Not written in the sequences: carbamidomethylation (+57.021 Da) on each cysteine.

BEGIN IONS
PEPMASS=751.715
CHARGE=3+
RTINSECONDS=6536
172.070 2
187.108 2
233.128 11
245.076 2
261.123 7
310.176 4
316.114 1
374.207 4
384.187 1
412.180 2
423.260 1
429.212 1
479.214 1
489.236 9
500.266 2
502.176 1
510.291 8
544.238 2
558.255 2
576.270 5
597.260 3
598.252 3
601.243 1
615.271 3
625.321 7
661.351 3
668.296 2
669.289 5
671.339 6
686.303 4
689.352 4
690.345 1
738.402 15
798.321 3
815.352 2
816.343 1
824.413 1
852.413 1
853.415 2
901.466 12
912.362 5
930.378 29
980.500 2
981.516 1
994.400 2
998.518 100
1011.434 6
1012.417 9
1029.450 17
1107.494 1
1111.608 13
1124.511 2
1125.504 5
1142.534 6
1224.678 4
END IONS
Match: NGSGLDAAEDVLLPYLDSLYK - confident, 99%
Formula: C101H157N23O35; Monoisotopic mass: 2252.1212 Da; Explained intensity: 90%; Residues whose order the peaks leave open: N1-G2, S3-L5, Y20-K21
Peak identities: y2 = 310.176 | y3 = 423.260 | y4 = 510.291 | y5 = 625.321 | y6 = 738.402 | y7 = 901.466 | y8 = 998.518 | y9 = 1111.608 | y10 = 1224.678 | b2 = 172.070 | b5 = 429.212 | b6 = 544.238 | b7 = 615.271 | b8 = 686.303 | b9 = 815.352 | b10 = 930.378 | b11 = 1029.450 | b12 = 1142.534 | y8-H2O = 980.500 | b5-NH3 = 412.180 | b7-H2O = 597.260 | b7-NH3 = 598.252 | b8-H2O = 668.296 | b8-NH3 = 669.289 | b9-NH3 = 798.321 | b10-H2O = 912.362 | b11-H2O = 1011.434 | b11-NH3 = 1012.417 | b12-H2O = 1124.511 | b12-NH3 = 1125.504 | internal PY-CO = 233.128 | internal ED = 245.076 | internal PY = 261.123 | internal AED = 316.114 | internal LPY = 374.207 | internal YLDS = 479.214 | internal PYLD = 489.236 | internal PYLDSL = 689.352

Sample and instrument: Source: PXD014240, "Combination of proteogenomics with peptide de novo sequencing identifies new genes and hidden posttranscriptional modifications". The specimen is from Sordaria macrospora. Recorded for this sample: strain: R19027 (wild type); genotype: wild type; genome: PRJNA391581; material: mycelium; time: 7 days; medium: BMM liquid medium; method: trypsin digestion, pH 8. Protease: trypsin.